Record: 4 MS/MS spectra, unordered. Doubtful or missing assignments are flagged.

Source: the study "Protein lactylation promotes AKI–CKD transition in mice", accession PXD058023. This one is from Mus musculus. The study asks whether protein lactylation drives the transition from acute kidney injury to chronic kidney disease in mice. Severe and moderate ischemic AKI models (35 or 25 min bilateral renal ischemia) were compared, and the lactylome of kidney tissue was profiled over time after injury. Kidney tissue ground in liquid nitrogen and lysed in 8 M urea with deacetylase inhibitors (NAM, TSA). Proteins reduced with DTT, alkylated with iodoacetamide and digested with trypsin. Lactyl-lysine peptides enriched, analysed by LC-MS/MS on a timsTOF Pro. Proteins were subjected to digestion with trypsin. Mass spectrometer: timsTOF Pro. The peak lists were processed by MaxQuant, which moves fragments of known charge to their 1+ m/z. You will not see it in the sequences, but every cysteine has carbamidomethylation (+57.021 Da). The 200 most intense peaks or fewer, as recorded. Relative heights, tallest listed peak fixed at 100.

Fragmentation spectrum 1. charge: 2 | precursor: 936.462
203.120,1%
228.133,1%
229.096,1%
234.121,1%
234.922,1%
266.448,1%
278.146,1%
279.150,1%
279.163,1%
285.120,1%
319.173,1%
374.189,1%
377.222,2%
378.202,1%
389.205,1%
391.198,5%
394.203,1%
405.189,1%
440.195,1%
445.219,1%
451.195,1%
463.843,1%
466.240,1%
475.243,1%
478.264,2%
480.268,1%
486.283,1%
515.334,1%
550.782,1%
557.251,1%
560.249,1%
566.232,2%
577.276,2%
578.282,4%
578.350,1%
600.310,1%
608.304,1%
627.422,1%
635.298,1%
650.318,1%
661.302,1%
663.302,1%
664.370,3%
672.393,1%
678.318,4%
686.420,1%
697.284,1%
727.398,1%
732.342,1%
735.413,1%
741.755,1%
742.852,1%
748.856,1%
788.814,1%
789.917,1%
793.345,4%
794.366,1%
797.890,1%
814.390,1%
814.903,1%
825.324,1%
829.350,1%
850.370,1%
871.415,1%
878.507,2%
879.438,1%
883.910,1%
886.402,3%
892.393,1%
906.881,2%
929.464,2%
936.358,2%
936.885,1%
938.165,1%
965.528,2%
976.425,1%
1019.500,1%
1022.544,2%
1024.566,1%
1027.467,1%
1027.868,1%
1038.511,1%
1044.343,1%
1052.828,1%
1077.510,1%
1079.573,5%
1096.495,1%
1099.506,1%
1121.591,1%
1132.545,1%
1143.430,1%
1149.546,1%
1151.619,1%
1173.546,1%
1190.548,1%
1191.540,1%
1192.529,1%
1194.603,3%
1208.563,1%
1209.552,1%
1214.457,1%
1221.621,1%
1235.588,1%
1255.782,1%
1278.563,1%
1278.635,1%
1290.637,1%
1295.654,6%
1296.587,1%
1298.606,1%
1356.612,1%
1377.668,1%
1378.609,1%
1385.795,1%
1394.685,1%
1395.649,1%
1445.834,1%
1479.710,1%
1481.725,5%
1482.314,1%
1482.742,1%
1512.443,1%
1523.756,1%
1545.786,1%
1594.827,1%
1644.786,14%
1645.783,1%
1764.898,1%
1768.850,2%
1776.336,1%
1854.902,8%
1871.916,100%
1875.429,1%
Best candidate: NLYWTDGGSK(hib)SVTVMK
P(correct): 0.90
Monoisotopic mass: 1870.9135 Da
Bond coverage: 13 of 15
Taxon: Mus musculus
Peak assignments: 1871.916 parent, 1644.786 y14, 1295.654 y12, 1079.573 y10, 391.198 b3, 1481.725 y13, 793.345 b6, 678.318 b5, 1194.603 y11, 664.370 y6, 577.276 b4, 377.222 y3, 965.528 y8, 878.507 y7, 478.264 y4, 1022.544 y9, 879.438 y15²⁺, 850.370 b7, 797.890 b14²⁺, 228.133 b2, 814.390 y14-NH3²⁺, 1190.548 b10-H2O, 976.425 b9-H2O, 560.249 b4-NH3, 1645.783 y14 iso1, 661.302 b5-NH3, 1208.563 b10, 1278.635 y12-NH3, 451.195 int(YWT), 1278.563 b11-NH3

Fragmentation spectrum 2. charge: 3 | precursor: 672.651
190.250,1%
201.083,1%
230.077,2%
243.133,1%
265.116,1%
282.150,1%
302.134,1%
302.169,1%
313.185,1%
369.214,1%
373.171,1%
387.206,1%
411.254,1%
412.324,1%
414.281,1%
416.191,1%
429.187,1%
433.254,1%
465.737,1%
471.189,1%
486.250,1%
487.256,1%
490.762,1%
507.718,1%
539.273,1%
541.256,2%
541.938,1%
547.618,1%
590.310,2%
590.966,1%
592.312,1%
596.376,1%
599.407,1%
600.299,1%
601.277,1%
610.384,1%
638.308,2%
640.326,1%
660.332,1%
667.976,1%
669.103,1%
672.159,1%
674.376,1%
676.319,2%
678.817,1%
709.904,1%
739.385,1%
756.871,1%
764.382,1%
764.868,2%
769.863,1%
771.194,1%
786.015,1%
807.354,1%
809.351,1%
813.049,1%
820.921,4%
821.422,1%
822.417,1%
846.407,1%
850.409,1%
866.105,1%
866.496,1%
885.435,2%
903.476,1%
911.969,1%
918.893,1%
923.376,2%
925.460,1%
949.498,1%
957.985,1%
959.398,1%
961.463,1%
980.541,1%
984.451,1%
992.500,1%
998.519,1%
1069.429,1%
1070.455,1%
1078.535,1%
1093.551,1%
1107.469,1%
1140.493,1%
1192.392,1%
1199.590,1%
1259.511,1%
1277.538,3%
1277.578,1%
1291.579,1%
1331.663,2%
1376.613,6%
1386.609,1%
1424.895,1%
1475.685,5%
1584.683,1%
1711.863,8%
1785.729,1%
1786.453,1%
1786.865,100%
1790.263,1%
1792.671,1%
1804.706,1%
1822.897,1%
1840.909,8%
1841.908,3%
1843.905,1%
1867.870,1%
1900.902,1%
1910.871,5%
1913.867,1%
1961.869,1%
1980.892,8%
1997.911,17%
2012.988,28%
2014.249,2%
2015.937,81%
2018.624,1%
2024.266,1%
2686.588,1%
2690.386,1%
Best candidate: DNPK(hib)VVHAFDMEDLGDK
P(correct): 0.90
Monoisotopic mass: 2014.9306 Da
Bond coverage: 9 of 16
Taxon: Mus musculus
Peak assignments: 1786.865 y15, 2015.937 parent, 1376.613 y12, 1475.685 y13, 1277.538 y11, 676.319 y6, 230.077 b2, 541.256 b4, 885.435 y15-NH3²⁺, 1900.902 y16, 807.354 y7, 1140.493 y10, 1584.683 b13, 640.326 b5, 465.737 b8-NH3²⁺, 739.385 b6, 539.273 b9-NH3²⁺, 302.134 y3-NH3

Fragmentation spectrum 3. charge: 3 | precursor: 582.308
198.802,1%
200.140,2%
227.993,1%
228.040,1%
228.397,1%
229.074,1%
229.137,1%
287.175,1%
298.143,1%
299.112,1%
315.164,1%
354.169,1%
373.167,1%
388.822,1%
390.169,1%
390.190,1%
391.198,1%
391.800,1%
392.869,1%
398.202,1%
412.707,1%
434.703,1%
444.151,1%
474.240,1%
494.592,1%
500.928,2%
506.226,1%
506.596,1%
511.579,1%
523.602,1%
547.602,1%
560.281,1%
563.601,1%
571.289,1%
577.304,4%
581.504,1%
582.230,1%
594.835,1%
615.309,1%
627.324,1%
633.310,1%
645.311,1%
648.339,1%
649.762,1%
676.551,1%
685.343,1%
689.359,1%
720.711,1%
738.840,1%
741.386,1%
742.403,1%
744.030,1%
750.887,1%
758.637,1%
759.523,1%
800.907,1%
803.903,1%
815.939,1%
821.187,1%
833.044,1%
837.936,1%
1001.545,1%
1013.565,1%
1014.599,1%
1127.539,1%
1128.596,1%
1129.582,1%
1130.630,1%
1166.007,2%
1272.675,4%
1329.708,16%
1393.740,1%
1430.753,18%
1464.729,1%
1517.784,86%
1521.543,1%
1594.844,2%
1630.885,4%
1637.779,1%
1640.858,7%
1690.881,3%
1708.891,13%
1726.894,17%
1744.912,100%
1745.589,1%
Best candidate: NLSTGSGKPK(hib)AIDQDK
P(correct): 0.20
Could also be: NLSTGSGK(hib)PKAIDQDK [0.15]
The fragments leave the site open.
Peak assignments (top candidate): 1744.912 parent, 1517.784 y14, 1430.753 y13, 1329.708 y12, 1630.885 y15, 1272.675 y11, 200.140 a2, 398.202 b4-H2O, 815.939 y15²⁺, 298.143 b3-NH3, 750.887 y14-NH3²⁺, 315.164 b3, 287.175 a3

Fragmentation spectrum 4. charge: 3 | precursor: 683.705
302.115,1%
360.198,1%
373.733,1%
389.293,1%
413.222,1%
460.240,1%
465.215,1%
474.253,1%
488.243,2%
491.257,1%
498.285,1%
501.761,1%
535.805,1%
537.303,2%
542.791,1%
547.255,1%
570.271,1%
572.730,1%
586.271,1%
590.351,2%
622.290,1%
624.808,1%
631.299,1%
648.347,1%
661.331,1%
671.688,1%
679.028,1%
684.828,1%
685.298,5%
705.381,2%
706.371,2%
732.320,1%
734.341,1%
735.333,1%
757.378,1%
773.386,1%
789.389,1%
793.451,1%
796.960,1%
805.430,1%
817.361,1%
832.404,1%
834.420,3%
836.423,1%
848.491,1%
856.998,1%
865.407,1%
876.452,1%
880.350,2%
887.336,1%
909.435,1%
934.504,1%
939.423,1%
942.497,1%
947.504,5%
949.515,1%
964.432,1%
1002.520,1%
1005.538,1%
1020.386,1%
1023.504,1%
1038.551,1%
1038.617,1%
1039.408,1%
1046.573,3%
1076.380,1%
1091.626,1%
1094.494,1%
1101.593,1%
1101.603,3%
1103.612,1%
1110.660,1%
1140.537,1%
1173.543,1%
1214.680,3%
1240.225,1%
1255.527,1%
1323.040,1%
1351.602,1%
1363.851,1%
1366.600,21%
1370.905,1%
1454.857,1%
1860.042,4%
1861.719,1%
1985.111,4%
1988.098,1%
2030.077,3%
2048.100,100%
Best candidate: STM(ox)KPVQK(hib)VLEDSDLKK with an M+1 precursor
P(correct): 0.30
Could also be: STM(ox)K(hib)PVQKVLEDSDLKK with an M+1 precursor [0.10]
The fragments leave the site open.
Peak assignments (top candidate): 2048.100 parent, 947.504 y8, 1214.680 b10, 1046.573 y9, 1101.603 b9, 834.420 y7, 590.351 y5, 705.381 y6, 1002.520 b8, 474.253 y8²⁺, 542.791 b9-NH3²⁺, 856.998 y14²⁺, 942.497 b16-H2O²⁺